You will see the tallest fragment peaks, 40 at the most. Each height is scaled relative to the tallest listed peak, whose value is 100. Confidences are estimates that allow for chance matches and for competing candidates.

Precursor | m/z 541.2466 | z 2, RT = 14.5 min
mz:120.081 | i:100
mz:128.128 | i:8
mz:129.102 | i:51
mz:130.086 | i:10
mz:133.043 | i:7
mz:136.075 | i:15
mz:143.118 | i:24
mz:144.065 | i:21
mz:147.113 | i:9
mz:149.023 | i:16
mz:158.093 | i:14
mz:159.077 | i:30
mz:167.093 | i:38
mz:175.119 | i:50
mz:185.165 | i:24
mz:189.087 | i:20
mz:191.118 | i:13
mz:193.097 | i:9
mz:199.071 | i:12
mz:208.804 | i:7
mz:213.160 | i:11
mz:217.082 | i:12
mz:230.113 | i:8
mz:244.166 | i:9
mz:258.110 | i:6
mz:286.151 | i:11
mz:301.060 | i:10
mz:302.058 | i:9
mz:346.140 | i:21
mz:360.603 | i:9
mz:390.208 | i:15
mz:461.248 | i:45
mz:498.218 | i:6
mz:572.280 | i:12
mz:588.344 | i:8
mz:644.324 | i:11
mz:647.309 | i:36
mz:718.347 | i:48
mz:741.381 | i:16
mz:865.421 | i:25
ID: DTFAE(cam)ASQR
Est. probability: 90%
Next best: none in contention
Chemical formula: C44H68N14O18 | Monoisotopic mass: 1080.4836 Da | Precursor error: -4.6 ppm | Residues whose order the peaks leave open: D1-T2, S7-Q8
Peak annotations: 120.08 Imm-F; 158.09 y1-NH3; 159.08 int AS; 175.12 y1; 189.09 a2; 199.07 b2-H2O; 217.08 b2; 230.11 int AE(cam)-CO; 258.11 int AE(cam); 286.15 y2-NH3; 346.14 b3-H2O; 390.21 y3; 461.25 y4; 647.31 y5; 718.35 y6; 865.42 y7

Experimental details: The proteins underwent trypsin digestion. Note that the data were acquired on Q Exactive HF with HCD fragmentation.